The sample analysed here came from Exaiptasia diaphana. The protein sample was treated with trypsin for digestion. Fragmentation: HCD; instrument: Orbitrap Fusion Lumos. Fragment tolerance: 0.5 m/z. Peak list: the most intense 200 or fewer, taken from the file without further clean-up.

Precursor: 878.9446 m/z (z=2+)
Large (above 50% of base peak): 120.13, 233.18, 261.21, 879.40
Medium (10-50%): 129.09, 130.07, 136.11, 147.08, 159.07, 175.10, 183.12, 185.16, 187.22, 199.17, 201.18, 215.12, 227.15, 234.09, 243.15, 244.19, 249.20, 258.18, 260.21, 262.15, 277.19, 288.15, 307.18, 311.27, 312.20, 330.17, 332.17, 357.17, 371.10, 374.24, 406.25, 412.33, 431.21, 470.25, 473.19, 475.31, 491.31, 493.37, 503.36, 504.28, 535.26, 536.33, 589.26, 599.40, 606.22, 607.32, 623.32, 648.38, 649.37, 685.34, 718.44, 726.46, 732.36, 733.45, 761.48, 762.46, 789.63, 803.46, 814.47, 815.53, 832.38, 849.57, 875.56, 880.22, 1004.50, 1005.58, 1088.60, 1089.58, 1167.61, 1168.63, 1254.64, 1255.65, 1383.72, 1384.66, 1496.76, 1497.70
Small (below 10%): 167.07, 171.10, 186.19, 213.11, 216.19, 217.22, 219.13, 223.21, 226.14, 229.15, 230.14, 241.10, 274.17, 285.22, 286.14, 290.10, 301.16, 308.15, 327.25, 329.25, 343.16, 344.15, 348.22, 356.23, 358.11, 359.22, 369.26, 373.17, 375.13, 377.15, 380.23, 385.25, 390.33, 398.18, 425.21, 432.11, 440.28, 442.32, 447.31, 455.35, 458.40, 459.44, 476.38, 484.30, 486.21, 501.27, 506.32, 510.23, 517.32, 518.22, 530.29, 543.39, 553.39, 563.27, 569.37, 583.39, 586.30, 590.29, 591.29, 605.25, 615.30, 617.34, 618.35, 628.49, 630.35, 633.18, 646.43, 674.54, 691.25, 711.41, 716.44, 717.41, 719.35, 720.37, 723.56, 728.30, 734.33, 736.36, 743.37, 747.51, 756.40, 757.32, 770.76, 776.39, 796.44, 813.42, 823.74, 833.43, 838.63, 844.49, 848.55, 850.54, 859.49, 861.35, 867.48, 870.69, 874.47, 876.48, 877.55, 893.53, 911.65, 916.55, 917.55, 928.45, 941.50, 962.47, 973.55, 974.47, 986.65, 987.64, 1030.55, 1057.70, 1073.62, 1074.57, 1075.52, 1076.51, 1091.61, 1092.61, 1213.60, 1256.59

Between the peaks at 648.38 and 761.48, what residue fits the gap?
The gap amounts to 113.10; the matching residue is leucine or isoleucine (L/I) at residue mass 113.08.

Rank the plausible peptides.
FILESYENLLEVC(+57.02)K
Confidence: confident, 99%
Other candidates: none close

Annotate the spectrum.
136.11 imm Y | 147.08 y1 | 233.18 a2 | 243.15 b2-H2O | 261.21 b2 | 307.18 y2 | 356.23 b3-H2O | 374.24 b3 | 406.25 y3 | 475.31 a4 | 503.36 b4 | 517.32 y4-H2O | 535.26 y4 | 536.33 y4+i | 630.35 y5-H2O | 648.38 y5 | 649.37 y5+i | 761.48 y6 | 875.56 y7 | 876.48 y7+i | 1004.50 y8 | 1005.58 y8+i | 1091.61 b9-H2O | 1167.61 y9 | 1168.63 y9+i | 1254.64 y10 | 1255.65 y10+i | 1383.72 y11 | 1496.76 y12 | 1497.70 y12+i

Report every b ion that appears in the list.
b2, b3 and b4.

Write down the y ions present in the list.
y1, y2, y3, y4, y5, y6, y7, y8, y9, y10, y11 and y12.